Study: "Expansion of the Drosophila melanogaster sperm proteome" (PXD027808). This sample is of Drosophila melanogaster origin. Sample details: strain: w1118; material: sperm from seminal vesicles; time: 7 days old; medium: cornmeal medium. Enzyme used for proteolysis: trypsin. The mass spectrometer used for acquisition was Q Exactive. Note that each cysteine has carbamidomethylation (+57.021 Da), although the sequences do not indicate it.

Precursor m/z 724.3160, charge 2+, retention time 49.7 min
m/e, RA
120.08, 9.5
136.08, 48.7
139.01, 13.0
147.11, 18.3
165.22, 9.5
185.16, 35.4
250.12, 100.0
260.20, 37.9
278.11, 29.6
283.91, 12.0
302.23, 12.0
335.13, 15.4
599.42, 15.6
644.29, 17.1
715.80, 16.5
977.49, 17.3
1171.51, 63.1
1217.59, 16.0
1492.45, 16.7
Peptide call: NYGANDWHDDIK
Est. probability: 0.90
Chemical formula: C63H86N18O22
Monoisotopic mass: 1446.6164 Da
Precursor error: +0.7 ppm
Matched intensity: 53%
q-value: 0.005
Protein: Dynein heavy chain at 62B (Dhc62B, Q7KVA7)
Residues: 2308-2319
Neutral mass: 1446.617 Da
Residues whose order the peaks leave open: N1-Y2, A4-D10
Annotated peaks: y1 at 147.11, y2 at 260.20, b2 at 278.11, b3 at 335.13, a2 at 250.12, parent-NH3++ at 715.80, imm. Y at 136.08